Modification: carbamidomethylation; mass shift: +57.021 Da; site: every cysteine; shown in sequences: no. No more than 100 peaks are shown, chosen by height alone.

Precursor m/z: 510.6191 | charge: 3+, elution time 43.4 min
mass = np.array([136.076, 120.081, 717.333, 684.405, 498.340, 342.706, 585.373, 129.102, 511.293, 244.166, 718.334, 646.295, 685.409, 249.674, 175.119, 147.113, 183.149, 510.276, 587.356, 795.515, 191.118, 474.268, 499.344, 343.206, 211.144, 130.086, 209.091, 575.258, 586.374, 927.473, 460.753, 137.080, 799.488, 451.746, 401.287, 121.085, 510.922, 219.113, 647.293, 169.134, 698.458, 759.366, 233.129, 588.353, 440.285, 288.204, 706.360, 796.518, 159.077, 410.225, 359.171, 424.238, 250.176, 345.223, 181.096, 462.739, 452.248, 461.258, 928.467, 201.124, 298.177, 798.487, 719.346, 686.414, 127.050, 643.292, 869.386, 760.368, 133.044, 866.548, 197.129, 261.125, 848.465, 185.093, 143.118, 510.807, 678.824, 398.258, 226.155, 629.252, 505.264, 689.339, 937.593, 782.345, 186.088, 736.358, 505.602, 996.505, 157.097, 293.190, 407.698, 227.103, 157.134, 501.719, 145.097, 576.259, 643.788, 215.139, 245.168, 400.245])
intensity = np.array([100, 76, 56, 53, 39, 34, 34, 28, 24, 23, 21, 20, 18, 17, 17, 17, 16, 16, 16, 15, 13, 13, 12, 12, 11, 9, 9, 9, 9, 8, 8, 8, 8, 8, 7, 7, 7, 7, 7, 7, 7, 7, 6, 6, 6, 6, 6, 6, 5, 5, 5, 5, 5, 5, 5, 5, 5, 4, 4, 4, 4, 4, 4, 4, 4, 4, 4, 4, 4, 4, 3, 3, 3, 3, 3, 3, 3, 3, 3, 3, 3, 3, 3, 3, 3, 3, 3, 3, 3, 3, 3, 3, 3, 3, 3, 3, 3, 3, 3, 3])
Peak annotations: 175.119 is y1, 288.204 is y2, 401.287 is y3, 498.340 is y4, 249.674 is y4(2+), 585.373 is y5, 293.190 is y5(2+), 698.458 is y6, 795.515 is y7, 398.258 is y7(2+), 866.548 is y8, 937.593 is y9, 227.103 is b2, 209.091 is b2-H2O, 575.258 is b6-H2O, 646.295 is b7-H2O, 717.333 is b8-H2O, 359.171 is b8-H2O(2+), 407.698 is b9-H2O(2+), 927.473 is b10-H2O, 298.177 is internal-PLS, 250.176 is y4(2+) M+1, 499.344 is y4 M+1, 576.259 is b6-H2O M+1, 586.374 is y5 M+1, 647.293 is b7-H2O M+1, 718.334 is b8-H2O M+1, 796.518 is y7 M+1
Putative peptide: EPGATHAAPLSPILR
Estimated probability: 99%
Bond coverage: 10 of 14
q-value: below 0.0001
Measured neutral mass: 1528.835 Da

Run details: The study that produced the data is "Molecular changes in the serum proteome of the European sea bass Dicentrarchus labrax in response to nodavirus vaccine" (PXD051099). Material from Dicentrarchus labrax was analysed. The digesting enzyme was trypsin. Source instrument: Orbitrap Exploris 480.